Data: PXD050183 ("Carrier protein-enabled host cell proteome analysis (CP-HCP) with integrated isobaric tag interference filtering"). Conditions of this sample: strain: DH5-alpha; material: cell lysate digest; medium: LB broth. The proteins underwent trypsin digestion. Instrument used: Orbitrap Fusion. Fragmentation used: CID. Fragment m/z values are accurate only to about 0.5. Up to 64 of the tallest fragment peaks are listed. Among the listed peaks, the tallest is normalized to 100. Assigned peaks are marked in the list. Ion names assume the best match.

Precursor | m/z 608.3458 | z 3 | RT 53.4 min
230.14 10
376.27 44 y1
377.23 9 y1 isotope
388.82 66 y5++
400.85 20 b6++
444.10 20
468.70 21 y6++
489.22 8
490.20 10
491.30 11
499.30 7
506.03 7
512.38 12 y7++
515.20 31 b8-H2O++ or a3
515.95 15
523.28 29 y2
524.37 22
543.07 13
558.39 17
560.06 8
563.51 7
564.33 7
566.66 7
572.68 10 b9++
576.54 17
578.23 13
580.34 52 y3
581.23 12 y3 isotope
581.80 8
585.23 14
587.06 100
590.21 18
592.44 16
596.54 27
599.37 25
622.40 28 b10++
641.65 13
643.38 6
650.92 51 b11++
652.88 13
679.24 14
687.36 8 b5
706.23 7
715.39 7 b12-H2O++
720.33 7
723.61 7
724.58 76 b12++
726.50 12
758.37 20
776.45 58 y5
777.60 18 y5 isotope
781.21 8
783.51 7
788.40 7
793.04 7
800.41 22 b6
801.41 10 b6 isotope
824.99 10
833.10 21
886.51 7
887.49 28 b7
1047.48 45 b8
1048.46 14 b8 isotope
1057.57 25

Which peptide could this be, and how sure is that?
[TMT6plex]-ELASGLSC[Carbamidomethyl]PVGFK[TMT6plex]
Match probability: 99%

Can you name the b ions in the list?
b5, b6, b7, b8, b9, b10, b11 and b12.